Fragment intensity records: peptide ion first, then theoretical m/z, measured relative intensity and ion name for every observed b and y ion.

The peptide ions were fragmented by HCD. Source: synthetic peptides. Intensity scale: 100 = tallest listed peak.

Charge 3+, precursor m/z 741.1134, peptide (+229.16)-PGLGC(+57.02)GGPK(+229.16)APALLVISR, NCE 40
(175.119 100%) "y1"
(262.151 19%) "y2"
(375.235 17%) "y3"
(384.244 26%) "b2"
(386.258 14%) "y7²⁺"
(474.303 9%) "y4"
(497.328 33%) "b3"
(554.350 18%) "b4"
(587.388 19%) "y5"
(641.871 62%) "b9²⁺"
(677.389 58%) "b10²⁺"
(697.458 23%) "y11²⁺"
(700.472 10%) "y6"
(714.381 14%) "b5"
(725.969 15%) "y12²⁺"
(754.480 18%) "y13²⁺"
(761.434 78%) "b12²⁺"
(771.402 12%) "b6"
(817.976 66%) "b13²⁺"
(828.424 31%) "b7"
(834.495 13%) "y14²⁺"
(863.006 28%) "y15²⁺"
(868.561 89%) "y8"
(874.518 38%) "b14²⁺"
(919.548 9%) "y16²⁺"
(924.052 11%) "b15²⁺"
(939.599 37%) "y9"
(1024.111 22%) "b17²⁺"
(1507.952 6%) "y13"

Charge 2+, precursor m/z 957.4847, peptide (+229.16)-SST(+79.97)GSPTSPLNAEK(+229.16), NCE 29
(317.202 15%) "b1"
(376.276 69%) "y1"
(404.234 17%) "b2"
(505.318 17%) "y2"
(576.355 20%) "y3"
(585.248 18%) "b3"
(690.398 18%) "y4"
(729.302 50%) "b5"
(900.535 66%) "y6"
(927.402 9%) "b7"
(987.567 22%) "y7"
(1185.668 100%) "y9"
(1272.700 6%) "y10"
(1329.721 69%) "y11"

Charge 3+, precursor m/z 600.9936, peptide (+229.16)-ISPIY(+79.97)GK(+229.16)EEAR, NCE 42
(175.119 74%) "y1"
(246.156 100%) "y2"
(343.254 72%) "b1"
(375.199 23%) "y3"
(430.286 94%) "b2"
(459.764 7%) "y6²⁺"
(504.241 8%) "y4"
(527.339 3%) "b3"
(581.279 4%) "y7²⁺"
(640.423 22%) "b4"
(649.370 6%) "b7²⁺"
(686.347 25%) "y9²⁺"
(713.891 6%) "b8²⁺"
(729.863 18%) "y10²⁺"
(778.412 10%) "b9²⁺"
(813.931 12%) "b10²⁺"
(918.521 7%) "y6"
(940.474 2%) "b6"
(1371.687 4%) "y9"

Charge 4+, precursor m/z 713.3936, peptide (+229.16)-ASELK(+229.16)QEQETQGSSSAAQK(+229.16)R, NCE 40
(175.119 93%) "y1"
(266.692 9%) "y2²⁺"
(301.207 54%) "b1"
(366.240 11%) "y4²⁺"
(388.239 22%) "b2"
(401.758 12%) "y5²⁺"
(445.274 9%) "y6²⁺"
(488.790 9%) "y7²⁺"
(494.316 82%) "b5²⁺"
(517.282 100%) "b3"
(532.307 9%) "y8²⁺"
(532.377 11%) "y2"
(558.345 53%) "b6²⁺"
(560.817 25%) "y9²⁺"
(622.866 95%) "b7²⁺"
(624.847 18%) "y10²⁺"
(630.366 59%) "b4"
(660.435 9%) "y3"
(675.370 50%) "y11²⁺"
(686.895 68%) "b8²⁺"
(731.473 13%) "y4"
(739.892 30%) "y12²⁺"
(741.069 5%) "y16³⁺"
(751.417 80%) "b9²⁺"
(778.764 11%) "y17³⁺"
(801.941 22%) "b10²⁺"
(803.921 20%) "y13²⁺"
(850.789 16%) "y19³⁺"
(865.970 17%) "b11²⁺"
(868.442 22%) "y14²⁺"
(889.542 22%) "y6"
(892.818 41%) "b19³⁺"
(894.481 28%) "b12²⁺"
(932.472 16%) "y15²⁺"
(937.997 8%) "b13²⁺"
(976.574 24%) "y7"
(1025.029 7%) "b15²⁺"
(1063.606 21%) "y8"
(1120.627 61%) "y9"
(1244.725 7%) "b7"
(1248.686 24%) "y10"
(1349.733 26%) "y11"
(1478.776 18%) "y12"
(1606.835 8%) "y13"

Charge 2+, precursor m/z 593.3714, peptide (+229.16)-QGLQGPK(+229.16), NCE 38
(358.229 81%) "b1"
(376.276 45%) "y1"
(415.250 37%) "b2"
(473.328 64%) "y2"
(528.334 48%) "b3"
(530.350 100%) "y3"
(656.393 72%) "b4"
(658.409 38%) "y4"
(713.414 41%) "b5"
(771.493 15%) "y5"
(828.514 79%) "y6"

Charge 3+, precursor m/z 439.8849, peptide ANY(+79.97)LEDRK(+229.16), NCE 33
(186.087 14%) "b2"
(266.692 30%) "y2²⁺"
(324.206 29%) "y3²⁺"
(376.276 15%) "y1"
(388.727 27%) "y4²⁺"
(429.117 10%) "b3"
(445.269 41%) "y5²⁺"
(566.784 100%) "y6²⁺"
(623.805 94%) "y7²⁺"

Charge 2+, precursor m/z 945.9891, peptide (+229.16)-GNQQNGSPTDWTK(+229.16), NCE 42
(287.192 35%) "b1"
(376.276 100%) "y1"
(401.235 59%) "b2"
(477.323 62%) "y2"
(529.293 59%) "b3"
(657.352 53%) "b4"
(663.403 99%) "y3"
(771.395 40%) "b5"
(778.430 16%) "y4"
(828.416 31%) "b6"
(879.477 4%) "y5"
(915.448 41%) "b7"
(976.530 41%) "y6"
(1063.562 6%) "y7"
(1120.584 7%) "y8"
(1228.576 20%) "b10"
(1234.627 3%) "y9"

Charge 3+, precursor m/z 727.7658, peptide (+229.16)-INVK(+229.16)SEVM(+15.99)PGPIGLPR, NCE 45
(175.119 36%) "y1"
(193.132 1%) "y3²⁺"
(272.172 44%) "y2"
(326.711 2%) "y6²⁺"
(343.254 44%) "b1"
(385.256 8%) "y3"
(442.277 22%) "y4"
(457.297 64%) "b2"
(500.831 20%) "b5²⁺"
(555.361 11%) "y5"
(556.366 30%) "b3"
(565.353 100%) "b6²⁺"
(614.887 41%) "b7²⁺"
(652.414 18%) "y6"
(688.405 11%) "b8²⁺"
(709.436 22%) "y7"
(765.442 5%) "b10²⁺"
(806.488 82%) "y8"
(870.510 1%) "b12²⁺"
(913.624 6%) "b4"
(955.563 4%) "b14²⁺"
(1000.656 4%) "b5"
(1129.698 13%) "b6"
(1228.767 6%) "b7"

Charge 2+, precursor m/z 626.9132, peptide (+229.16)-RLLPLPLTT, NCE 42
(120.066 13%) "y1"
(221.113 26%) "y2"
(355.250 72%) "b4²⁺"
(386.271 21%) "b1"
(411.792 86%) "b5²⁺"
(431.250 13%) "y4"
(460.318 100%) "b6²⁺"
(499.355 16%) "b2"
(516.860 33%) "b7²⁺"
(612.439 33%) "b3"
(709.492 17%) "b4"
(822.576 63%) "b5"

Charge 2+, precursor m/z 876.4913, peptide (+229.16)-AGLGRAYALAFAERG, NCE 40
(232.140 96%) "y2"
(301.207 100%) "b1"
(358.229 75%) "b2"
(361.183 10%) "y3"
(432.220 18%) "y4"
(459.772 14%) "b7²⁺"
(471.313 39%) "b3"
(495.290 21%) "b8²⁺"
(528.334 18%) "b4"
(551.832 62%) "b9²⁺"
(579.289 17%) "y5"
(587.351 99%) "b10²⁺"
(650.326 17%) "y6"
(660.885 72%) "b11²⁺"
(684.435 19%) "b5"
(696.404 46%) "b12²⁺"
(760.925 28%) "b13²⁺"
(763.410 11%) "y7"
(834.447 22%) "y8"
(989.573 21%) "b8"
(997.510 26%) "y9"
(1068.547 31%) "y10"
(1102.657 12%) "b9"
(1173.694 20%) "b10"
(1520.842 14%) "b13"